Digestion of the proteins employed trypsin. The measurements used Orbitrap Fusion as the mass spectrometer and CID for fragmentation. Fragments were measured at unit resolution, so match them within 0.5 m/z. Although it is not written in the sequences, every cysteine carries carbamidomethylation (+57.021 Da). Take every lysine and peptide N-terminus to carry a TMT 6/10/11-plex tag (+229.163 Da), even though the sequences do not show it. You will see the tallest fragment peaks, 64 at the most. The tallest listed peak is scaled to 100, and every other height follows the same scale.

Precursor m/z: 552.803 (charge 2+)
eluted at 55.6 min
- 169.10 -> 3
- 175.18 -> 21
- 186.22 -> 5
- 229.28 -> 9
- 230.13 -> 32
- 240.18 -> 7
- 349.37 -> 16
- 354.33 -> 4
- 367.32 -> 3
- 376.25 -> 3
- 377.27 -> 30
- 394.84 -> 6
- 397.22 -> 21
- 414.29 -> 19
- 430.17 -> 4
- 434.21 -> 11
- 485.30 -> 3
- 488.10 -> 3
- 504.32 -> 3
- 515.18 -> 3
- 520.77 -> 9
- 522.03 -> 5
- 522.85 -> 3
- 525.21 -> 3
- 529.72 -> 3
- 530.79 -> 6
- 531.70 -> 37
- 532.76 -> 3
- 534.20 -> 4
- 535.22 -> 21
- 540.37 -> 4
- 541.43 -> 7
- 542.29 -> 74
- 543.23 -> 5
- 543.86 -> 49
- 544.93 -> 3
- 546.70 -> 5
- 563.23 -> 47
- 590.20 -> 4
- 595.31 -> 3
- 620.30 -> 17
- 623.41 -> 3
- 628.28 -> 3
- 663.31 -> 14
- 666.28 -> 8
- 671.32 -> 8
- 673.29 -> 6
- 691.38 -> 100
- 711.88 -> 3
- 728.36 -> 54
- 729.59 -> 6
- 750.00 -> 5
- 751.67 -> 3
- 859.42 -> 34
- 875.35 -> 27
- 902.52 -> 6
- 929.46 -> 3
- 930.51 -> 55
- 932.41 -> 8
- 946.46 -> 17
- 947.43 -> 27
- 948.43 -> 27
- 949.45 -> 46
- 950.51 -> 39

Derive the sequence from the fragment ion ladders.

Converting the precursor at m/z 552.803 (2+) to neutral mass gives 1103.591 Da.

y series, read from the C-terminus, starting from water plus a proton (19.018):
y1 175.18: +156.16 = R
y(n) 414.29: +239.11 = a gap, not read here
y(n) 485.30: +71.01 = A
y(n) 542.29: +56.99 = G
y(n) 671.32: +129.03 = E
y(n) 728.36: +57.04 = G
Delta (MH+ - last y): 376.24 = F with the terminal +229.16

b series (read from the N-terminus; start 1.007, a proton):
b1 377.27: +376.26 = F with the terminal +229.16
b2 434.21: +56.94 = G
b3 563.23: +129.02 = E
b4 620.30: +57.07 = G
b5 691.38: +71.08 = A
b7 859.42: +168.04 = maybe A + P; order not shown
b8 930.51: +71.09 = A
From: last b ion; to: whole peptide (MH+ - H2O); difference: 156.08 = R

Result: FGEGA[gap 168.04]AR, incomplete where a mass is shown.

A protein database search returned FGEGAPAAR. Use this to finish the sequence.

- PA: calculated 168.090, observed 168.04
The whole peptide comes to 1103.593 Da, against 1103.591 measured.

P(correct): 99%
Fragment assignments:
mz,ion
175.18,y1
414.29,y4
485.30,y5
542.29,y6
671.32,y7
728.36,y8
377.27,b1
434.21,b2
563.23,b3
620.30,b4
691.38,b5
859.42,b7
930.51,b8
397.22,y4-NH3
525.21,y6-NH3
673.29,b5-H2O
349.37,a1
535.22,a3
902.52,a8
543.86,parent-H2O++
543.23,y6 M+1